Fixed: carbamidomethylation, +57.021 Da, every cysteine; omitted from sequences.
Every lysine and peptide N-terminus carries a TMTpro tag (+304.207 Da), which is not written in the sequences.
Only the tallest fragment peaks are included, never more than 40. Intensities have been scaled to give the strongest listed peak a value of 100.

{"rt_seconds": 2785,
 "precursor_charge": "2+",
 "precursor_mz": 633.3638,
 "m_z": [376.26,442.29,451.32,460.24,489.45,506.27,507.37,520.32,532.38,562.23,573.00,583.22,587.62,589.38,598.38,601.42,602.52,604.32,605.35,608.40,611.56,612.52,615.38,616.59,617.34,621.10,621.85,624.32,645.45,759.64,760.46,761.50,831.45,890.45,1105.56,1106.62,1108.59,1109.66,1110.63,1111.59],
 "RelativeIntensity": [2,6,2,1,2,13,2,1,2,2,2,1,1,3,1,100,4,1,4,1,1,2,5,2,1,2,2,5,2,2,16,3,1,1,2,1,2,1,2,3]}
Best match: ALGVN(+0.98)AM(+15.99)LR
Probability: 99%
Other possibilities: -
Modified residues: deamidation on N5 and oxidation on M7 | Molecular formula: C48[13C]7H97N13[15N]2O16S | Calculated monoisotopic mass: 1264.7134 Da | Intensity explained: 21% | Backbone bonds with an ion: 4 of 8 | Taxon: Homo sapiens | Neutral mass: 1264.713 Da
Fragment matches:
489.45 → b2
506.27 → y4
507.37 → y4 isotope
624.32 → p-H2O++
645.45 → b4
760.46 → b5
761.50 → b5 isotope
831.45 → b6

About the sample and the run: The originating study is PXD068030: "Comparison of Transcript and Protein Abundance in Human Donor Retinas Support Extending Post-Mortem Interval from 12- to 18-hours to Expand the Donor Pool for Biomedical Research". The sample was taken from Homo sapiens. Conditions of this sample: material: retina (macular punch inferior to fovea); mixed in multiplex: post-mortem interval 12 h and 18 h, 7 donors; fraction: high pH fraction 21% acetonitrile. The proteins underwent trypsin digestion. Setup: Orbitrap Eclipse, CID. Expect fragment mass errors of up to 0.5 m/z.